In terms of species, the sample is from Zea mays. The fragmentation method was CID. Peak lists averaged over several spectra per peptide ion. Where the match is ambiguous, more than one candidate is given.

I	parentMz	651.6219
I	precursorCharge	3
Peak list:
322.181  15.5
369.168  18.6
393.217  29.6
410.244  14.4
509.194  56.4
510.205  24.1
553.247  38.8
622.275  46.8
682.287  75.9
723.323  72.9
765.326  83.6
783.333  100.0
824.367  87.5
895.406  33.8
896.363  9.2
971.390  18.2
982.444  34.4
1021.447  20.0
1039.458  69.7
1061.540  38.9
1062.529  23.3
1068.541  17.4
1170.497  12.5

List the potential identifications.
HLAAC(cam)ETMGSATTIC(cam)SDK
Estimated probability: 99%
Competing matches: none

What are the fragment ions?
b7 = 783.333, y7 = 824.367, b7-H2O = 765.326, b6 = 682.287, y6 = 723.323, y10 = 1039.458, y4 = 509.194, y5 = 622.275, b5 = 553.247, y9 = 982.444, y8 = 895.406, b4 = 393.217, y4 13C = 510.205, y10-H2O = 1021.447, b9 = 971.390, b3 = 322.181, y11 = 1170.497, b8-H2O = 896.363

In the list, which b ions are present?
b3, b4, b5, b6, b7 and b9.

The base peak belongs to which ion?
That's b7 at m/z 783.333, in other words the first 7 residues (HLAACET), charge 1+.

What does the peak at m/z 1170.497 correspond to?
m/z 1170.497 represents y11, namely the last 11 residues (MGSATTICSDK), charge 1+.

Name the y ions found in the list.
y4, y5, y6, y7, y8, y9, y10 and y11.